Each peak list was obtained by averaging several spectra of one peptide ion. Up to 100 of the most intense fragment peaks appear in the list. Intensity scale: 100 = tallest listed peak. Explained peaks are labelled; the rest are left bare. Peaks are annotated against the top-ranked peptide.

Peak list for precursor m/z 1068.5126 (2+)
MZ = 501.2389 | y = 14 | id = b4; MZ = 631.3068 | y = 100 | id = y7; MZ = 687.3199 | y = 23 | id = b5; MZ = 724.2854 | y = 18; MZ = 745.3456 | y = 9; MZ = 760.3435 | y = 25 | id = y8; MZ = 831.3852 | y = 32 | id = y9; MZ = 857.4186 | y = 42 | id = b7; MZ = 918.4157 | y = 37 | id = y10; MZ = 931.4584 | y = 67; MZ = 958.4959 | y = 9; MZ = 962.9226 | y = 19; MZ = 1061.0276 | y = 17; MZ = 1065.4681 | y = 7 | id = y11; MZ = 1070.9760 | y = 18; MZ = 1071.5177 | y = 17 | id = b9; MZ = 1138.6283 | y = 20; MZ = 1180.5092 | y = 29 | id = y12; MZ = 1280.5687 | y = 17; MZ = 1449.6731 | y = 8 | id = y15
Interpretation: VLQC[Carbamidomethyl]WGIVDFSAEPSGSGAR (confidence 0.90)
Modified residues: carbamidomethylation on C4 | Elemental formula: C93H142N26O30S | Matched intensity: 63% | Bonds covered: 9 of 19 | Stretches of unproven order: V1-C4, G6-I7, P14-R20

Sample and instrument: Organism of origin: Zea mays. Fragmentation = CID.